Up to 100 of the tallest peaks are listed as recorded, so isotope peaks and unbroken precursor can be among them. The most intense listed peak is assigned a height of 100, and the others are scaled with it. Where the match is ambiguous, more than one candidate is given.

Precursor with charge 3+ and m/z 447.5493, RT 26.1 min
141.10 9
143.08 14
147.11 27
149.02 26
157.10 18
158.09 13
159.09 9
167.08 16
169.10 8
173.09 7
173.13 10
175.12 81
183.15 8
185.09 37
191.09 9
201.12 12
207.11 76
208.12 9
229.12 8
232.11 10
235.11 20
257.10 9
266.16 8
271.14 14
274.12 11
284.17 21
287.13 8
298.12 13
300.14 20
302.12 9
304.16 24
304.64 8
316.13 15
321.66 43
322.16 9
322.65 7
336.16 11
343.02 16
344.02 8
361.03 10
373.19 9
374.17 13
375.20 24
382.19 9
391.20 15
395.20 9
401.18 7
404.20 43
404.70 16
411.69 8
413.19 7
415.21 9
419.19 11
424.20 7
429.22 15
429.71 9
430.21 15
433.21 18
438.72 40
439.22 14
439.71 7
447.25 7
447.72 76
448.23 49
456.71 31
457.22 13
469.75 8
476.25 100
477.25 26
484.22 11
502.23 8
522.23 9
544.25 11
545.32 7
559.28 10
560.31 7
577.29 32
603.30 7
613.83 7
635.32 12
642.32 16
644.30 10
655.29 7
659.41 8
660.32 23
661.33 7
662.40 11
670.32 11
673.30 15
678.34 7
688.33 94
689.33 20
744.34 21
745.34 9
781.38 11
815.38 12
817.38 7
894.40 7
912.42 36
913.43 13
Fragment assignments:
y1 +K	147.11
y2 +H	284.17
y3 +M	415.21
y4 +E	544.25
y5 +E	673.30
y6 +A	744.34
y7 +A	815.38
y8 +P	912.42
y8^2	456.71
y9^2 +M	522.23
b4	429.22
y2-H2O	266.16
y5-H2O	655.29
y8-H2O	894.40
a2	183.15
y8^2 iso1	457.22
y6 iso1	745.34
y8 iso1	913.43
Best match: LPSMPAAEEMHK
Reliability: highly likely
Mass error: -0.3 ppm; Explained intensity: 15%; Backbone bonds with an ion: 9 of 11; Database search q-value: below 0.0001; Protein: Protein ITPRID2 (ITPRID2, P28290); Position in protein: 1201-1212; Neutral mass: 1339.626 Da; Order taken from the database: L1-S3

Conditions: Biological source: Homo sapiens. For digestion, trypsin was used. Fragmentation: HCD; instrument: Orbitrap Exploris 240.